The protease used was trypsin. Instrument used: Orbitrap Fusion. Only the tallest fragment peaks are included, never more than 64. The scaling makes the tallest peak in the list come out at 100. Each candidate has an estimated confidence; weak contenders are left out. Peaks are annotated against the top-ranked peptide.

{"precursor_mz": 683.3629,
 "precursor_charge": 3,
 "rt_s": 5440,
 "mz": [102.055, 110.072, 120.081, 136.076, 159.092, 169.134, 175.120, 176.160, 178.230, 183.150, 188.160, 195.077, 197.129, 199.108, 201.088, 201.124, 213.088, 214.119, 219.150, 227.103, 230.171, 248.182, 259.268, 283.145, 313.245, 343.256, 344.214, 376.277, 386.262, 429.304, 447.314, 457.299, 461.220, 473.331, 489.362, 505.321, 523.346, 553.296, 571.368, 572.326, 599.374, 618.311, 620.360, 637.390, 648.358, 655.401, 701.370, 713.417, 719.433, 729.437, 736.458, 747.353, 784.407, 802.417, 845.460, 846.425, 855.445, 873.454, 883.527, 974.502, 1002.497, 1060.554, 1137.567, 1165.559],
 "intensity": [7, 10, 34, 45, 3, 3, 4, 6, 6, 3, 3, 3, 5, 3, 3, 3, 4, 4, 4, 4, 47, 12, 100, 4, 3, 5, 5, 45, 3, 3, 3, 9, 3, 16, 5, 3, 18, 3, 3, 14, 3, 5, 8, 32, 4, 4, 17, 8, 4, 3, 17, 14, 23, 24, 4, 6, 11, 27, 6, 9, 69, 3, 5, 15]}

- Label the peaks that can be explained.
  y1 (376.277), y2 (523.346), y3 (637.390), y4 (736.458), y5 (883.527), b1 (344.214), b2 (457.299), b3 (572.326), b4 (701.370), b5 (802.417), b6 (873.454), b7 (1002.497), b8 (1165.559), y3-NH3 (620.360), y4-NH3 (719.433), b5-H2O (784.407), b6-H2O (855.445), a2 (429.304), a6 (845.460), a7 (974.502), a8 (1137.567), internal AE (201.088), internal VN (214.119), immonium E (102.055), immonium F (120.081), immonium Y (136.076), tag ion (230.171)

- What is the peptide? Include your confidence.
  1. [TMT6plex]-NIDETAEYFVNFK[TMT6plex] 0.99